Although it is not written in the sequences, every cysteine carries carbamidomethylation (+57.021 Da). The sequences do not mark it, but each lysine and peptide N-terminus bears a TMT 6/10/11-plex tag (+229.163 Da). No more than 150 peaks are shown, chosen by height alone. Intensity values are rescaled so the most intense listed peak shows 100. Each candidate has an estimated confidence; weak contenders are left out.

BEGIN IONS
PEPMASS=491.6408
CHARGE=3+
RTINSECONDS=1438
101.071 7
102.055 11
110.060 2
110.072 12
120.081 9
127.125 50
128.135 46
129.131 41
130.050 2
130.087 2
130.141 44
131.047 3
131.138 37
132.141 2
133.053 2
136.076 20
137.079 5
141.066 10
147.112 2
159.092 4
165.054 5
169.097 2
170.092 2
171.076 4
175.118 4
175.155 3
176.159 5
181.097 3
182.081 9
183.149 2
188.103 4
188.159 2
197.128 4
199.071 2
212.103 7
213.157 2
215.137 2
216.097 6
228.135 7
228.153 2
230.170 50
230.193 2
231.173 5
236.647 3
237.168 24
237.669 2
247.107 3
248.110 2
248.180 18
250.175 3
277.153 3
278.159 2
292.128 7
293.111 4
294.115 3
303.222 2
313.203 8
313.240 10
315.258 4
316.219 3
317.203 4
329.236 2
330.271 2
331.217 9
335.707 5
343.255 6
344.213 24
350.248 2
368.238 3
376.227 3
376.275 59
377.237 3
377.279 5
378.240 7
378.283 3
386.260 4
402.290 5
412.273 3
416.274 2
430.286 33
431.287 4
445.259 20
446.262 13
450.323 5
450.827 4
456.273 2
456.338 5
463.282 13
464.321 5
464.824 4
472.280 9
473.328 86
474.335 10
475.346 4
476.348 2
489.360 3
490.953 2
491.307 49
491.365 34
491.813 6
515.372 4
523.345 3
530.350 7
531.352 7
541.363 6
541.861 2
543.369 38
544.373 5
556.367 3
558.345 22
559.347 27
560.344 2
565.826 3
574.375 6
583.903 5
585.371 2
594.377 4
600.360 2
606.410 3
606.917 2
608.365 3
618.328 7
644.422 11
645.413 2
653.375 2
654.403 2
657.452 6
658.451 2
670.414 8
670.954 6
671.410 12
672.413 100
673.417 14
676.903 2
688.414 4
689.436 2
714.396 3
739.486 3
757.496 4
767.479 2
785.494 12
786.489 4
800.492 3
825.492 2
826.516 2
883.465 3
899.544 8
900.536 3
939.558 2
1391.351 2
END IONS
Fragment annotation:
* 376.275 = y1 +K
* 473.328 = y2 +P
* 237.168 = y2(2+)
* 574.375 = y3 +T
* 688.414 = y4 +N
* 331.217 = b1 +T
* 430.286 = b2 +V
* 543.369 = b3 +L
* 672.413 = b4 +E
* 785.494 = b5 +I
* 899.544 = b6 +N
* 556.367 = y3-H2O
* 335.707 = y4-H2O(2+)
* 412.273 = b2-H2O
* 654.403 = b4-H2O
* 767.479 = b5-H2O
* 303.222 = a1
* 402.290 = a2
* 515.372 = a3
* 757.496 = a5
* 188.103 = int NT-CO
* 216.097 = int NT
* 228.135 = int IN
* 102.055 = Imm-E
* 230.170 = tag ion
* 127.125 = tag reporter
* 128.135 = tag reporter
* 129.131 = tag reporter
* 130.141 = tag reporter
* 131.138 = tag reporter
* 132.141 = tag reporter+i
* 231.173 = tag ion+i
* 237.669 = y2(2+)+i
* 377.279 = y1+i
* 431.287 = b2+i
* 474.335 = y2+i
* 544.373 = b3+i
* 673.417 = b4+i
Likeliest peptide: TVLEINTPK
P(correct): 0.80
Close rivals: TVIEINTPK (prob. 0.20)
The sequence fits with Ile and with Leu.

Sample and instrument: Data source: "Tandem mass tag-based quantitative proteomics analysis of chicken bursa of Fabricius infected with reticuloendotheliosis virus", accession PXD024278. Sample organism: Gallus gallus. Sample conditions: strain: specific-pathogen-free chicken; material: bursa of Fabricius; fraction: 5. The digest was prepared with trypsin. Note that the data were acquired on Q Exactive Plus with HCD fragmentation.